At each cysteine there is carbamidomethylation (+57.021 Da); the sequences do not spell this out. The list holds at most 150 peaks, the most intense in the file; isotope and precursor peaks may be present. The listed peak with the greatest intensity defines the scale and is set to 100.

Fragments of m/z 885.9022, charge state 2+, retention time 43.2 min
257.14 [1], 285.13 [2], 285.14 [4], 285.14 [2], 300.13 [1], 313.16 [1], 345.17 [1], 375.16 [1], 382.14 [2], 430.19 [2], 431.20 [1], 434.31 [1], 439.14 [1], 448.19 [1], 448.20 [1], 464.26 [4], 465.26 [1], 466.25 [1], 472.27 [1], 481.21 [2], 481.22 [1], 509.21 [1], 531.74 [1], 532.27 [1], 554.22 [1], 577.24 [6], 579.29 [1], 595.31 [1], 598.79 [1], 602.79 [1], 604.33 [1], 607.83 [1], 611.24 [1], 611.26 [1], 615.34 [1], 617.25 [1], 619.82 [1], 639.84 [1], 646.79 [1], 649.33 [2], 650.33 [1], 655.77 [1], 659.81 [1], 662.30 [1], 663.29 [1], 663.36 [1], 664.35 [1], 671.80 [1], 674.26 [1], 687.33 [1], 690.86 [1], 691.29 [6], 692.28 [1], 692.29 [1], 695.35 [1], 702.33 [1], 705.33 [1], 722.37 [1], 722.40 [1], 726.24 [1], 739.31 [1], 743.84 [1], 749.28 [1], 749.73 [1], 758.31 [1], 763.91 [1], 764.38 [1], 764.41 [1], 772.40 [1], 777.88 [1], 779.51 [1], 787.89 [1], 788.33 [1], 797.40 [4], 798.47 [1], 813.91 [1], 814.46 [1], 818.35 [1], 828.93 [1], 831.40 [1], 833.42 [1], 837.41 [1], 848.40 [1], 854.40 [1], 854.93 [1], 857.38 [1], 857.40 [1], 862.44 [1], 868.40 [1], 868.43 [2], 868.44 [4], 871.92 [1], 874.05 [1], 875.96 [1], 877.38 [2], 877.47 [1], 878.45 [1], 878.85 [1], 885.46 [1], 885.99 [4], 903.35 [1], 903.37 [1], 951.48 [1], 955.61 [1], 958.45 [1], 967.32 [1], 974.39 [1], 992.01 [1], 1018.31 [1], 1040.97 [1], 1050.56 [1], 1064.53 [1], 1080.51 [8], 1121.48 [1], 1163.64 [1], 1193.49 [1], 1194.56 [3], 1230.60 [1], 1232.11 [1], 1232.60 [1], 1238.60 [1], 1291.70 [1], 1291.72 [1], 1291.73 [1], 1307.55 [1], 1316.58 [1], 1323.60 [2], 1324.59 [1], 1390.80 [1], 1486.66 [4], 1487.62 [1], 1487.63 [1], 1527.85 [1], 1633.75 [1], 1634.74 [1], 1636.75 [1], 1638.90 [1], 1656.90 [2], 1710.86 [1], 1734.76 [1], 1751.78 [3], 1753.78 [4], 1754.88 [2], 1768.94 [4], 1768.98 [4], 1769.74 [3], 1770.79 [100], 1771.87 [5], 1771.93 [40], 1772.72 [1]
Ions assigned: y4+ (464.26), y5+ (579.29), y7+ (797.40), y8+ (868.43), y10+ (1080.51), y11+ (1194.56), y12+ (1323.60), y12++ (662.30), y13+ (1486.66), y13++ (743.84), y14+ (1633.75), b2+ (285.14), b3+ (448.20), b4+ (577.24), b5+ (691.29), b6+ (788.33), b7+ (903.37), b9+ (1121.48), b11+ (1307.55), b3-H2O+ (430.19), b5-NH3+ (674.26), a2+ (257.14), a5+ (663.29), precursor-NH3++ (877.38), precursor+ (1770.79), b5+ isotope (692.29), y14+ isotope (1634.74)
Plausible peptides:
  HFYENPDAFADAFAR [99%]
PTMs: none; Precursor error: +5.7 ppm; Measured neutral mass: 1769.790 Da; Order taken from the database: A12-R15

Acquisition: Material from Chryseobacterium nematophagum was analysed. Conditions of this sample: material: culture supernatant (secreted proteins); time: overnight culture; extract: TCA precipitation. Digestion was done with trypsin. The peptides were measured on timsTOF HT.